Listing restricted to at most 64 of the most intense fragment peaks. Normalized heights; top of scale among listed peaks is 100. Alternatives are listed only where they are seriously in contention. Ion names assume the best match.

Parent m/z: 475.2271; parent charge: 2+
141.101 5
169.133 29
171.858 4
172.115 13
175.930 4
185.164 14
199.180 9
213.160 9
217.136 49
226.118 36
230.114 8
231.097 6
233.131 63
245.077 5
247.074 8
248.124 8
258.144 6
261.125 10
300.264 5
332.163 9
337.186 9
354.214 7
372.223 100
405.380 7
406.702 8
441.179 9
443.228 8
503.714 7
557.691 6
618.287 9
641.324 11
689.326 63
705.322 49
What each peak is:
- 226.118: int. PQ
- 233.131: a2
- 247.074: int. MD
- 258.144: y2-NH3
- 261.125: b2
- 332.163: b3
- 354.214: y3-H2O
- 372.223: y3
- 443.228: parent-CH4SO++
- 618.287: y5
- 689.326: y6
First choice: M(+15.99)IAMDPQK
How sure: 0.85
Alternative assignments: none
Mods: oxidation on M1
Precursor mass error: -1.3 ppm
Intensity explained: 54%
Backbone bonds with an ion: 3 of 7
From protein: Serine/threonine-protein kinase/endoribonuclease IRE1 (ERN1, O75460)
Location: 812-819
Order not shown by the fragments: M1-I2, M4-D5, P6-K8

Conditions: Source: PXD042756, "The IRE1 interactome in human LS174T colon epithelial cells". The sample comes from Homo sapiens. Protease used: trypsin. These spectra were measured on Q Exactive. Fragment m/z values are singly charged equivalents where a charge could be assigned, and as recorded otherwise.